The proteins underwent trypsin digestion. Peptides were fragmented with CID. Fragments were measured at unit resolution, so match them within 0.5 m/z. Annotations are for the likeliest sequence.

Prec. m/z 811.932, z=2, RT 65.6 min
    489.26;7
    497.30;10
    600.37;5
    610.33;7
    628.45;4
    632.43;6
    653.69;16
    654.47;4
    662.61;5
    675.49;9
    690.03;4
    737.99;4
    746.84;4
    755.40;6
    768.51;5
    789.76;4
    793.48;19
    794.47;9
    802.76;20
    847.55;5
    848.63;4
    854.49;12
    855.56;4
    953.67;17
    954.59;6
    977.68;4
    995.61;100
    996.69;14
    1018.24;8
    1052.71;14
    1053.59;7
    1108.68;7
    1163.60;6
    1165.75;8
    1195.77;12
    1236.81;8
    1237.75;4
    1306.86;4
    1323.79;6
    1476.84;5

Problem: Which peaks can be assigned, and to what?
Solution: b4-H2O 497.30; a5 600.37; b5-H2O 610.33; b5 628.45; y6 632.43; y12-H2O^2 653.69; y12^2 662.61; y13^2 755.40; parent-H2O^2 802.76; y9-H2O 977.68; y9 995.61; y9+i 996.69; y10 1108.68; b10 1163.60; y11 1195.77; y12-NH3 1306.86; y12 1323.79; b13 1476.84

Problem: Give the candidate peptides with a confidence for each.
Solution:
#1 IWQSLPHEGDTIVK (confidence 0.99)

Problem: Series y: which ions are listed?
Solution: y6, y9, y10, y11, y12 and y13.

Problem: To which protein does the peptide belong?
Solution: Valine--tRNA ligase (valS, A6QHJ8), residues 691 to 704.

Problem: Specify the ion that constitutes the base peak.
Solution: m/z: 995.61 | Ion: y9 | Description: the last 9 residues (PHEGDTIVK), charge 1+